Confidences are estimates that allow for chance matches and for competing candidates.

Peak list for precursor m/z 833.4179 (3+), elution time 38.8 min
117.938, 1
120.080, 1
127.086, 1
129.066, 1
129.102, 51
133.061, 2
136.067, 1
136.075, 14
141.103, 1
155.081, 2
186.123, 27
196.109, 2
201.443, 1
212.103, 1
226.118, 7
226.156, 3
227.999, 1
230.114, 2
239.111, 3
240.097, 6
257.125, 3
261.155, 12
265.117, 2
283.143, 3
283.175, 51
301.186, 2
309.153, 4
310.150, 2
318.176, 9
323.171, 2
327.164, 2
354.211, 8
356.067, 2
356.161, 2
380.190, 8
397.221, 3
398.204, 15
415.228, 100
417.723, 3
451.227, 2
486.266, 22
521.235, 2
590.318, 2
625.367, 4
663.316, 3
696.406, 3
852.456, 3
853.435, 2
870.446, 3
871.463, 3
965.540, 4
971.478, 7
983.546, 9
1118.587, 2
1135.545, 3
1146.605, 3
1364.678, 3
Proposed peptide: KPQTVAASSIYSMYTQQQAPGKN
Estimated confidence: strong, 90%
Mods: none; Monoisotopic mass: 2497.2271 Da; Precursor mass error: +1.9 ppm; Explained intensity: 75%; Organism: Homo sapiens; Measured neutral mass: 2497.232 Da; Order taken from the database: K1-P2, T4-A6, S8-I10, S12-M13
Assignments: 133.06: y1, 261.16: y2, 318.18: y3, 415.23: y4, 486.27: y5, 870.45: y8, 971.48: y9, 226.16: b2, 354.21: b3, 625.37: b6, 696.41: b7, 983.55: b10, 1146.61: b11, 1364.68: b13, 397.22: y4-18, 398.20: y4-17, 852.46: b9-18, 853.44: b9-17, 965.54: b10-18, 127.09: internal-PG-28, 155.08: internal-PG, 186.12: internal-GK, 212.10: internal-QT-18, 226.12: internal-PQ, 230.11: internal-QT, 257.13: internal-QQ, 265.12: internal-YT, 283.18: internal-PGK, 309.15: internal-PQT-18, 327.16: internal-PQT, 521.24: internal-YTQQ, 136.08: imm. Y

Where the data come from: Origin (species): Homo sapiens. Spectra were acquired by HCD fragmentation.